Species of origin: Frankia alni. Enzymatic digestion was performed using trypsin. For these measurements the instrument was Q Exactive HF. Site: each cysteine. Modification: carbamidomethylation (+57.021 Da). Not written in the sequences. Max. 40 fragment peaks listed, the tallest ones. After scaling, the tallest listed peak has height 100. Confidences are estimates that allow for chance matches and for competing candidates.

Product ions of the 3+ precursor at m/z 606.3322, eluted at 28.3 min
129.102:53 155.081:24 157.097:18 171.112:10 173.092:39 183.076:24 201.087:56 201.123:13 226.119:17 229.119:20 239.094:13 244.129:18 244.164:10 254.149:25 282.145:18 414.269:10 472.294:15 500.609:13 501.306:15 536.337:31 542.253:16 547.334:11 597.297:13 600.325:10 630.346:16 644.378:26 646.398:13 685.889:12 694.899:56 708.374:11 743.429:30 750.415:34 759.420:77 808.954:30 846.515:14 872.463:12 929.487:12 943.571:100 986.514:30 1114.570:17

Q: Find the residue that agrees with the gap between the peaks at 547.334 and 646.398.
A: A residue mass of 99.068, that of valine (V), matches the observed gap of 99.064.

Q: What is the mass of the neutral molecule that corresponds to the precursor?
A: Computed: 1815.975 Da. Method: (m/z − 1.00728) × 3.

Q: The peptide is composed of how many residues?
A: 16 amino acid residues.

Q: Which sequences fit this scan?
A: EAVETTDKPTVVRFPK
Reliability: 99%

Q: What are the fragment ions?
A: y(2) 244.164; y(4) 547.334; y(5) 646.398; y(7) 846.515; y(8) 943.571; y(8)++ 472.294; y(9)++ 536.337; y(11)++ 644.378; y(12)++ 694.899; y(13)++ 759.420; y(14)++ 808.954; b(2) 201.087; y(1)-H2O 129.102; y(12)-H2O++ 685.889; y(13)-H2O++ 750.415; b(2)-H2O 183.076; b(3)-H2O 282.145; a(2) 173.092; precursor-H2O+++ 600.325; int. AV 171.112; int. TV 201.123; int. VE 229.119; int. DK 244.129
Likely co-fragmented peptide: VGAGGELESPVAK [z=2] - b(2) 157.097; y(4) 414.269; y(5) 501.306; y(6) 630.346; y(7) 743.429; y(10) 986.514; y(12) 1114.570